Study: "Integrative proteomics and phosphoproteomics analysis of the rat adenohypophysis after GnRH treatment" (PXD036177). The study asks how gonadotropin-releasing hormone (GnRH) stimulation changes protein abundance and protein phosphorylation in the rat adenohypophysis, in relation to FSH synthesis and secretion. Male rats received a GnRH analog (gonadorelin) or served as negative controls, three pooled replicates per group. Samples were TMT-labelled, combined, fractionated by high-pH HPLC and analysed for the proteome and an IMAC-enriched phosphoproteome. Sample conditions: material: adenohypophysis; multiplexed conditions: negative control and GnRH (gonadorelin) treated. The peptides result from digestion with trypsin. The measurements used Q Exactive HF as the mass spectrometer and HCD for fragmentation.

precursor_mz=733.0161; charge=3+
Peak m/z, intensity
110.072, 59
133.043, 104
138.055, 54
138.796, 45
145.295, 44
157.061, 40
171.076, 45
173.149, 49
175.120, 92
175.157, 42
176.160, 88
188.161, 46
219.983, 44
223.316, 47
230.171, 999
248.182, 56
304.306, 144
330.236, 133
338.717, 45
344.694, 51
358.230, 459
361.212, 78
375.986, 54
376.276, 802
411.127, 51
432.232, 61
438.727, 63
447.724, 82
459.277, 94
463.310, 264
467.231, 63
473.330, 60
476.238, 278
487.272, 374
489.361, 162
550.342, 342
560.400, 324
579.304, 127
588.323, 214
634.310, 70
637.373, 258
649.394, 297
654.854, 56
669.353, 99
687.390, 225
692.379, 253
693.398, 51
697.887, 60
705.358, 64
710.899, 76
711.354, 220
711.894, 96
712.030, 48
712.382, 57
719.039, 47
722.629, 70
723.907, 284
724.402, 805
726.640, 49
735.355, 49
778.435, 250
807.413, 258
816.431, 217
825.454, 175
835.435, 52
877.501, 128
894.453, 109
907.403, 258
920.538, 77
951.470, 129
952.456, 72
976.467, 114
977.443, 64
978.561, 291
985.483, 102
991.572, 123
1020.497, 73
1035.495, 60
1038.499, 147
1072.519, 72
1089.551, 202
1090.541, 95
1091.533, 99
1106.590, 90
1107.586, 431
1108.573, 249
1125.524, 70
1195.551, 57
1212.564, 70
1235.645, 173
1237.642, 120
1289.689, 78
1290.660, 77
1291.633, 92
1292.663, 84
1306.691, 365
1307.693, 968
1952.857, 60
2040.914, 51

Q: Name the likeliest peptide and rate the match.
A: (tmt)-DSFIDSGSSSC(cam)TSSSSK(tmt)
Assignment confidence: confident, 99%

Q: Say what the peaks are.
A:
376.28 → y1+ +K(tmt)
463.31 → y2+ +S
550.34 → y3+ +S
637.37 → y4+ +S
724.40 → y5+ +S
825.45 → y6+ +T
985.48 → y7+ +C(cam)
1072.52 → y8+ +S
432.23 → b2+ +(tmt)-DS
579.30 → b3+ +F
692.38 → b4+ +I
807.41 → b5+ +D
894.45 → b6+ +S
951.47 → b7+ +G
1038.50 → b8+ +S
1125.52 → b9+ +S
1212.56 → b10+ +S
1020.50 → b8-H2O+
133.04 → imm(C(cam))
230.17 → cleaved tag
Probably mixed in: (tmt)-MDASTGDAIK(tmt) (2+), giving b2+ 476.24, y2+ 489.36, y3+ 560.40, b4+ 634.31, b5+ 735.36, b7+ 907.40, y8+ 991.57, b9+ 1091.53, y9+ 1106.59